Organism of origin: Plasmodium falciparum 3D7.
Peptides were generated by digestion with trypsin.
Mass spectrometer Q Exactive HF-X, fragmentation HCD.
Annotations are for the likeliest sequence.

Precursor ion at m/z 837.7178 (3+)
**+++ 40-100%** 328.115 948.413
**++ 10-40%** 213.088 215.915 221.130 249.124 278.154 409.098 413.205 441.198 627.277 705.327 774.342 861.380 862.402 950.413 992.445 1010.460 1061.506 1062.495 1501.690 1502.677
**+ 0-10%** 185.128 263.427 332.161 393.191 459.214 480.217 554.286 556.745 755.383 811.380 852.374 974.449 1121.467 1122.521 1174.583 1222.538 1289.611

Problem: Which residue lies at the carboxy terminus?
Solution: Lysine [K].

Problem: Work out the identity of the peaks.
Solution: 278.154: y2 +MK, 480.217: y4 +SD, 627.277: y5 +F, 774.342: y6 +F, 861.380: y7 +S, 948.413: y8 +S, 1061.506: y9 +I, 1174.583: y10 +L, 1289.611: y11 +D, 1501.690: y13 +PD, 705.327: b6, 1010.460: b9 +FGT, 1222.538: b11 +PD, 992.445: b9-H2O, 213.088: internal PD, 328.115: internal PDD, 441.198: internal PDDL, 554.286: internal PDDLI

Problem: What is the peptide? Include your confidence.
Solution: NGKEEFFGTPDDLISSFFSDMK
Confidence in the match: near certain

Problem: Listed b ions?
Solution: b6, b9 and b11.